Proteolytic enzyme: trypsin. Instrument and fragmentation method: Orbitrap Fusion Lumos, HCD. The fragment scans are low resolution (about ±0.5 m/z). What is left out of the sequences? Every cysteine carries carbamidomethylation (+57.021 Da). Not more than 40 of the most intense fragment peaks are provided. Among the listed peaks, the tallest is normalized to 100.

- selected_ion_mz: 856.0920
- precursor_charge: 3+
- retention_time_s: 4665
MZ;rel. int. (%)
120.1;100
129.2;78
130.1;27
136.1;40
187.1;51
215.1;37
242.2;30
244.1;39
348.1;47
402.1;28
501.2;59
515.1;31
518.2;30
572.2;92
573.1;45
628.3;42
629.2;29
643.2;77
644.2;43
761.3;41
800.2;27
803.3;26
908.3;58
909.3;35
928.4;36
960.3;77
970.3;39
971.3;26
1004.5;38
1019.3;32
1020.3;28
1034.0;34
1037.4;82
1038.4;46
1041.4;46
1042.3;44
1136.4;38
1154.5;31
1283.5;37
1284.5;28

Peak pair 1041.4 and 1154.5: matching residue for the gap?
Here the gap is 113.1, a match for leucine or isoleucine (L/I) with its residue mass of 113.1.

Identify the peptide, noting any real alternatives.
IKPEIDSEELEFVEFNEGISNK
ID confidence: 0.99
Could also be: none found

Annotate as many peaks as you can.
* 348.1 = y3
* 518.2 = y5
* 761.3 = y7
* 908.3 = y8
* 1037.4 = y9
* 1136.4 = y10
* 242.2 = b2
* 1041.4 = b9
* 1154.5 = b10
* 960.3 = b16 2+
* 1283.5 = y11 or b11
* 120.1 = imm. F
* 909.3 = y8 M+1
* 1038.4 = y9 M+1

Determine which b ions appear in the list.
b2, b9, b10 and b16.